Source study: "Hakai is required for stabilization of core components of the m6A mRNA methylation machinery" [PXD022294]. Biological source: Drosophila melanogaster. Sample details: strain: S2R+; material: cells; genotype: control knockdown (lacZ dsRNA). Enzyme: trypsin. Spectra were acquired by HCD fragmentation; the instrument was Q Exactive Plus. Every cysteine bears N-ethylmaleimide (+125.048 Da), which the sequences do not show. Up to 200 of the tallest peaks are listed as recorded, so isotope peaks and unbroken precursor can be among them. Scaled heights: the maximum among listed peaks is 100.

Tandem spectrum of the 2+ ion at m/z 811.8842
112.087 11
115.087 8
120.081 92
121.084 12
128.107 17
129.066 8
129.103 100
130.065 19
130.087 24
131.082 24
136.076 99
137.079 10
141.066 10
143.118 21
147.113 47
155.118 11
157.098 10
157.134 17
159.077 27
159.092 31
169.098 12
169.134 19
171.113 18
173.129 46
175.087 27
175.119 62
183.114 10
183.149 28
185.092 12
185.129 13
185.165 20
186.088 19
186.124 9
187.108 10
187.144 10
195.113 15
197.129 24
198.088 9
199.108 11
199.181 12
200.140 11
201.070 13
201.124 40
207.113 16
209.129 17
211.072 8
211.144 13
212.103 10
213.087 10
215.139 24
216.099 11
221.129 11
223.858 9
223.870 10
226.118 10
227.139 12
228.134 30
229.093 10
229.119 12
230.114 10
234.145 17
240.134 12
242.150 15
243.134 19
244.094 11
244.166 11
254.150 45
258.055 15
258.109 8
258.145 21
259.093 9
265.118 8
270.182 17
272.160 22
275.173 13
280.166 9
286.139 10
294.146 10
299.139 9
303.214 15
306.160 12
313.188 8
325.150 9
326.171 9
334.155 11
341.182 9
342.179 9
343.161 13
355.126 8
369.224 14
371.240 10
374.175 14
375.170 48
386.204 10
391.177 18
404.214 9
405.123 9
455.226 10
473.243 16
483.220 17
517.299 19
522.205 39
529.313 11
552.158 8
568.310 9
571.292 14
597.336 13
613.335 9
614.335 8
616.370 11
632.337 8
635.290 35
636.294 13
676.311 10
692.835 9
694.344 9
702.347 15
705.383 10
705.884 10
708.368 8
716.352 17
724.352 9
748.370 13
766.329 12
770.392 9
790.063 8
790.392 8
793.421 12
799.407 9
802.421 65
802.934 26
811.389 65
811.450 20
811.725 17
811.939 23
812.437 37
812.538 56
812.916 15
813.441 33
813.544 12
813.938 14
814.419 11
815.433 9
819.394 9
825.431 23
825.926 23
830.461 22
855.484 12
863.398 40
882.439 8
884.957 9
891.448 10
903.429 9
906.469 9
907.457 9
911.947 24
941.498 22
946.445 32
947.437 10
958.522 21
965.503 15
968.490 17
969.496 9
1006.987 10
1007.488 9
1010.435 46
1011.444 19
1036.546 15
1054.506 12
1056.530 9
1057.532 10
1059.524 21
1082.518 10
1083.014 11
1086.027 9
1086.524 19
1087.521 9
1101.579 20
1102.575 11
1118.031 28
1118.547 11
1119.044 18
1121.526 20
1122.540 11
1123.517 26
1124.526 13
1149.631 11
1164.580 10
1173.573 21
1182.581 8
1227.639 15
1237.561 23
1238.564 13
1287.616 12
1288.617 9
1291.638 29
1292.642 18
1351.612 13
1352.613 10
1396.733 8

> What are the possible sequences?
{"ASLNNLM[Oxidation]DILM[Oxidation]CK": "99%"}

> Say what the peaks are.
| m/z | ion |
|---|---|
| 129.103 | y1-H2O+ |
| 130.087 | y1-NH3+ |
| 131.082 | a2+ |
| 141.066 | b2-H2O+ |
| 147.113 | y1+ |
| 159.077 | b2+ |
| 244.166 | a3+ |
| 254.150 | b3-H2O+ |
| 272.160 | b3+ |
| 342.179 | internal-LNN |
| 375.170 | y2+ |
| 386.204 | b4+ |
| 483.220 | b5-NH3+ |
| 522.205 | y3+ |
| 571.292 | y4-CH4SO+ |
| 613.335 | b6+ |
| 635.290 | y4+ |
| 636.294 | y4+ isotope |
| 676.311 | y10++ |
| 748.370 | y5+ |
| 799.407 | y6-CH4SO+ |
| 863.398 | y6+ |
| 1010.435 | y7+ |
| 1011.444 | y7+ isotope |
| 1059.524 | y8-CH4SO+ |
| 1123.517 | y8+ |
| 1124.526 | y8+ isotope |
| 1237.561 | y9+ |
| 1238.564 | y9+ isotope |
| 1287.616 | y10-CH4SO+ |
| 1288.617 | y10-CH4SO+ isotope |
| 1351.612 | y10+ |
| 1352.613 | y10+ isotope |